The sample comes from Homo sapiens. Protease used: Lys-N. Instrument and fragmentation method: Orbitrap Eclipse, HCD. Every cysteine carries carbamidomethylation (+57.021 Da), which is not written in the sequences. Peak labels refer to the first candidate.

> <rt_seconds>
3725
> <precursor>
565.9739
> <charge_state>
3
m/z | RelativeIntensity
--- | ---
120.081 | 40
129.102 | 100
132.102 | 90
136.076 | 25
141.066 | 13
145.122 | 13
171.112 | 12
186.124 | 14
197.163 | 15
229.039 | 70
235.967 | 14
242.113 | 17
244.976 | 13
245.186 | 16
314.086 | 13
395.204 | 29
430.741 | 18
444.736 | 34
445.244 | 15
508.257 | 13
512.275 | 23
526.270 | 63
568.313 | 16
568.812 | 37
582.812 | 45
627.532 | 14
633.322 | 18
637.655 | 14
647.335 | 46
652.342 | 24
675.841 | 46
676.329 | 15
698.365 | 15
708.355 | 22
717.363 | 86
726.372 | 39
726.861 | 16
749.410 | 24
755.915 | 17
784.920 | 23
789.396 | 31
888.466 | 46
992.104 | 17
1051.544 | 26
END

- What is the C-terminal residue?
  Leucine or isoleucine, L/I.

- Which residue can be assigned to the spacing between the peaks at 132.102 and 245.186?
  The match is leucine or isoleucine (L/I): gap 113.084, residue mass 113.084.

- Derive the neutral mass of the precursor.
  (m/z − 1.00728) × 3 = 1694.900 Da.

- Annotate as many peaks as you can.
  132.102	y1 +L
245.186	y2 +L
652.342	b6
789.396	b7 +H
395.204	b7^2
888.466	b8 +V
444.736	b8^2
1051.544	b9 +Y
526.270	b9^2
582.812	b10^2 +L
647.335	b11^2 +E
675.841	b12^2 +G
726.372	b13^2 +T
717.363	b13-18^2
136.076	Imm-Y

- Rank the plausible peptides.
  KALSDHHVYLEGTLL
Confidence in the match: 0.99
Next best: nothing close

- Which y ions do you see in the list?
  y1 and y2.

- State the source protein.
  Fructose-bisphosphate aldolase C (ALDOC, P09972), residues 215 to 229.